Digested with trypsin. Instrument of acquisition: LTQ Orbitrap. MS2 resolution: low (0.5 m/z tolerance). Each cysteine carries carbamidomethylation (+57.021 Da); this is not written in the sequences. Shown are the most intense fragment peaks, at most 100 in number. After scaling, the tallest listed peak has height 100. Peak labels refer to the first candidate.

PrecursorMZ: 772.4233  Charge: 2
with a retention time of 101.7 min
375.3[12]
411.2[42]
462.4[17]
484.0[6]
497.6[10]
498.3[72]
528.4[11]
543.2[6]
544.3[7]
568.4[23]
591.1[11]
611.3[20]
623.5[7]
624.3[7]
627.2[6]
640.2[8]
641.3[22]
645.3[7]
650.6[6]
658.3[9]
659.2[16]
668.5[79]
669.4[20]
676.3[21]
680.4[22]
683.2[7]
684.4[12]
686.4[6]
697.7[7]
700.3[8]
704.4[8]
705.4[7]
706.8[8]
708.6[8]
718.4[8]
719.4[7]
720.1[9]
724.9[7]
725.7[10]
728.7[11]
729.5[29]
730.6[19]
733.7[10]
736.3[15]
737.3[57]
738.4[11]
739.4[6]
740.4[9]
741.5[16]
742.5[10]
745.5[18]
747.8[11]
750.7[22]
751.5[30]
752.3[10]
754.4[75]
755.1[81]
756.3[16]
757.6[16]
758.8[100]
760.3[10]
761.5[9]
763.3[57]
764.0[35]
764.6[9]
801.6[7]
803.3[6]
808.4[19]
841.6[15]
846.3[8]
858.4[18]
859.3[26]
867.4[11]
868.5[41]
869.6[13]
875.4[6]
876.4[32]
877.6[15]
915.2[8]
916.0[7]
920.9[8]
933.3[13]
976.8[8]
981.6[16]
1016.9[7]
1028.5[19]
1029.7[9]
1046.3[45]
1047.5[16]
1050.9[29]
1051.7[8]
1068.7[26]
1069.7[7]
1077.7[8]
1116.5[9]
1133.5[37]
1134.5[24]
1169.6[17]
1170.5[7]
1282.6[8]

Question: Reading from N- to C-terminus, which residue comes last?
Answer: That is arginine (R).

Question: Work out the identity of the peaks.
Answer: 411.2 = y3 +TER[Label:13C(6)] | 498.3 = y4 +S | 611.3 = y5 +L | 668.5 = y6 +G | 868.5 = y8 +VT | 981.6 = y9 +L | 1068.7 = y10 +S | 1169.6 = y11 +T | 1282.6 = y12 +L | 375.3 = b3 +NFL | 676.3 = b6 +TSL | 876.4 = b8 +VT | 933.3 = b9 +G | 1133.5 = b11 +LS | 1051.7 = y10-NH3 | 658.3 = b6-H2O | 659.2 = b6-NH3 | 858.4 = b8-H2O | 1028.5 = b10-H2O | 1116.5 = b11-NH3 | 763.3 = precursor-H2O++ | 669.4 = y6 iso1 | 869.6 = y8 iso1 | 1029.7 = b10-H2O iso1 | 1069.7 = y10 iso1 | 1134.5 = b11 iso1 | 1170.5 = y11 iso1

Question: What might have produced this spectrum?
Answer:
1. NFLTSLVTGLSTER[Label:13C(6)] (almost certain)

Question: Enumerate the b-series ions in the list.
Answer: b3, b6, b8, b9 and b11.

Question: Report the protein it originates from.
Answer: E3 ubiquitin-protein ligase listerin (Ltn1, Q6A009), residues 384 to 397.

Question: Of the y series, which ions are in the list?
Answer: y3, y4, y5, y6, y8, y9, y10, y11 and y12.